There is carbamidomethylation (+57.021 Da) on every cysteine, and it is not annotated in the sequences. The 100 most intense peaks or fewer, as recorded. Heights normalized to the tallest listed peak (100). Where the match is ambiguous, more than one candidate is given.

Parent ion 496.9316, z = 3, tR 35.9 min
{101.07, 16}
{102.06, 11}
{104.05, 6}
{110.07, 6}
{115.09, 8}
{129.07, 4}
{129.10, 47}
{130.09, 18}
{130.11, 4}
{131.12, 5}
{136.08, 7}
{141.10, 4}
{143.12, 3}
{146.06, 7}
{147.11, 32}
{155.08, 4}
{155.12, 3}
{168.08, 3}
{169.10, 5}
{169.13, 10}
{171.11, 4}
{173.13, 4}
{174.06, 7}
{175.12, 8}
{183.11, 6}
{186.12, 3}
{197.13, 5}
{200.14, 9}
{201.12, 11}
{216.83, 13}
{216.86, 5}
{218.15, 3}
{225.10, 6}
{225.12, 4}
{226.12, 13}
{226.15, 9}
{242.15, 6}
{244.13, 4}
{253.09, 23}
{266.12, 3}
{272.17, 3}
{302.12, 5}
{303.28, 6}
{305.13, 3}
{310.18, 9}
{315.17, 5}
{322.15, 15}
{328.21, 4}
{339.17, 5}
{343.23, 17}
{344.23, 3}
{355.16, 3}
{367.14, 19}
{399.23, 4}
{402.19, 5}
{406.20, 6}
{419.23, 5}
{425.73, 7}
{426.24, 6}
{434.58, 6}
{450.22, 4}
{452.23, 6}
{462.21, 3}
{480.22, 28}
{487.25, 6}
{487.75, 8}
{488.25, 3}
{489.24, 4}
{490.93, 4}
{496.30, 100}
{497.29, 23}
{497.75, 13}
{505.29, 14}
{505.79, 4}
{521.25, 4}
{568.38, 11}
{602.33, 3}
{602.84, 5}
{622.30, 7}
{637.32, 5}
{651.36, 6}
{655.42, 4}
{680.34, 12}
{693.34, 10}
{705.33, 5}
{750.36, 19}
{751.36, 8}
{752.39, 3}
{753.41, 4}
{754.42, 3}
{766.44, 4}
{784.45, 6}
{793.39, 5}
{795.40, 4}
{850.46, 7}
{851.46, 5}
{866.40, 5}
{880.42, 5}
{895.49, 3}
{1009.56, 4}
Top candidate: DHNIPQESPKPVK (0.99)
Mods: none | Mass error: -0.2 ppm | Matched intensity: 36% | Bond coverage: 9 of 12 | Stretches of unproven order: D1-H2, P5-Q6, P9-K10
Assignments: 101.07 -> imm(Q); 102.06 -> imm(E); 110.07 -> imm(H); 129.10 -> y1-H2O; 130.09 -> y1-NH3; 130.11 -> y1-H2O 13C; 147.11 -> y1; 225.10 -> a2; 253.09 -> b2; 328.21 -> y6(2+); 343.23 -> y3; 344.23 -> y3 13C; 355.16 -> int(PQE); 367.14 -> b3; 462.21 -> b4-H2O; 480.22 -> b4; 490.93 -> parent-H2O(3+); 505.29 -> y9(2+); 505.79 -> y9(2+) 13C; 568.38 -> y5; 622.30 -> b11(2+); 655.42 -> y6; 705.33 -> b6; 766.44 -> y7-H2O; 784.45 -> y7; 895.49 -> y8-NH3; 1009.56 -> y9

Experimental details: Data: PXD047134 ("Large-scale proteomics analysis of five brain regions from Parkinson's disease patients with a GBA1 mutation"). Sample species: Homo sapiens. Sample conditions: material: brain tissue; clinical group: idiopathic Parkinson's disease. Proteolysis: trypsin. Acquisition: HCD on Q Exactive HF.